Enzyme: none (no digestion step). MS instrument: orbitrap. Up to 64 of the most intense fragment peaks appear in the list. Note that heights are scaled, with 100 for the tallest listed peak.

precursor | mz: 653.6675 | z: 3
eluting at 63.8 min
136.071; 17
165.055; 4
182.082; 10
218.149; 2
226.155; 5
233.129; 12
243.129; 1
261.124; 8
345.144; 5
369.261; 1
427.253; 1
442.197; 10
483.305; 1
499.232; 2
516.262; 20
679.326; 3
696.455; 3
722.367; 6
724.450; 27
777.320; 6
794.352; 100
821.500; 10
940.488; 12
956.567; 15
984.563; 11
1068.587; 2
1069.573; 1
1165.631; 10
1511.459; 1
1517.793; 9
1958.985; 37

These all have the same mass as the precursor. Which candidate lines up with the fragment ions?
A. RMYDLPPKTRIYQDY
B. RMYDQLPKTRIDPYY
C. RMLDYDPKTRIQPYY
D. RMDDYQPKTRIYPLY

Select C (RMLDYDPKTRIQPYY). Tally of matched b and y ions: 2 for A, 4 for B, 11 for C and 1 for D.

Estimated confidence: 0.99
Ions assigned: b6 = 794.35; parent = 1958.99; int(PKTRIQ) = 724.45; b4 = 516.26; y7 = 940.49; int(PY-CO) = 233.13; y3 = 442.20; y9 = 1165.63; y1 = 182.08; b12 = 1517.79; int(PY) = 261.12; y11^2+ = 722.37; b6-NH3 = 777.32; int(PK) = 226.16; y2 = 345.14; b5 = 679.33; y8 = 1068.59; b4-NH3 = 499.23; int(PKTR) = 483.31